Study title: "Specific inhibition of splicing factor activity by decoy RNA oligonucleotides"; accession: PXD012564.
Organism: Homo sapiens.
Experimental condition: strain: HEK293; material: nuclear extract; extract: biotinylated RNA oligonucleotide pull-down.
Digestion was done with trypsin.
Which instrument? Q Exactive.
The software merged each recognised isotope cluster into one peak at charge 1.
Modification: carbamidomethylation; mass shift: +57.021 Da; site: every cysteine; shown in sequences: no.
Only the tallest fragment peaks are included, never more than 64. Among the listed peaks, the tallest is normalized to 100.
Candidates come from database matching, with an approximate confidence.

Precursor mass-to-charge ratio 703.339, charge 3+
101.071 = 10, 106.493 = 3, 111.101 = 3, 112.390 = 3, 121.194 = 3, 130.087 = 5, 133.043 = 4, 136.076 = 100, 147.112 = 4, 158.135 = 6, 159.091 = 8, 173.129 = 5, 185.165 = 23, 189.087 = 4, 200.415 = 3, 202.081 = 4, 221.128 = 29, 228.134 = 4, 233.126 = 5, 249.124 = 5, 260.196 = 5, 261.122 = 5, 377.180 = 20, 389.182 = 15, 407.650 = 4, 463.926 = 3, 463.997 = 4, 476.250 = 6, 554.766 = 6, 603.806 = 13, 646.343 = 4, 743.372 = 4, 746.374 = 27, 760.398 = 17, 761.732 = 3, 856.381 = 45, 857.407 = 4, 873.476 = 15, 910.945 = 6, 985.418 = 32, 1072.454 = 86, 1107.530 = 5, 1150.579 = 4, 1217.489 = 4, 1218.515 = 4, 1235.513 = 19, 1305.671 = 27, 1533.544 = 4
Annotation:
immonium Q 101.07
y1-NH3 130.09
immonium C(cam) 133.04
immonium Y 136.08
y1 147.11
a2 221.13
internal-QV 228.13
b2 249.12
y2 260.20
b3 377.18
b4 476.25
b7-NH3 743.37
b7 760.40
y7 856.38
y15-H2O++ 857.41
b8 873.48
y8 985.42
y9 1072.45
y10-NH3 1218.52
y10 1235.51
Ranked matches:
  TFQVLGNLYSEGDCTYLK - confident, 99%
Explained intensity: 67%; Bonds covered: 10 of 17; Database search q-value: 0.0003